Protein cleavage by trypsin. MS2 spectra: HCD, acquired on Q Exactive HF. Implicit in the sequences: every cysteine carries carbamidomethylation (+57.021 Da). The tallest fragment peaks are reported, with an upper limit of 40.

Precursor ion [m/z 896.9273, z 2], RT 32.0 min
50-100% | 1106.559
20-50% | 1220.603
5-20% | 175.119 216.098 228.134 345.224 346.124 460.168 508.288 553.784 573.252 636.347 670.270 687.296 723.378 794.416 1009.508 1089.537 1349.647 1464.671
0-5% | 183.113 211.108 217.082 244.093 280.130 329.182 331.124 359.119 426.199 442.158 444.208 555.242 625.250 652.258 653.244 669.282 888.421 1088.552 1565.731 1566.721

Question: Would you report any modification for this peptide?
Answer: No.

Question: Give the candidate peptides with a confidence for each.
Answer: LNTDENPNTASQYGIR
ID confidence: confident

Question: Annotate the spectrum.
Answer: y1 175.119 | b2-NH3 211.108 | int. NT 216.098 | int. TD 217.082 | b2 228.134 | int. EN 244.093 | b3 329.182 | int. NTD 331.124 | y3 345.224 | int. TDE 346.124 | int. DEN 359.119 | b4-H2O 426.199 | b4 444.208 | int. NTDE 460.168 | y4 508.288 | y10(2+) 553.784 | b5-H2O 555.242 | b5 573.252 | y5 636.347 | b6-H2O 669.282 | b6-NH3 670.270 | b6 687.296 | y6 723.378 | y7 794.416 | prec-NH3(2+) 888.421 | y9 1009.508 | y10-H2O 1088.552 | y10-NH3 1089.537 | y10 1106.559 | y11 1220.603 | y12 1349.647 | y13 1464.671 | y14 1565.731 | y14 iso1 1566.721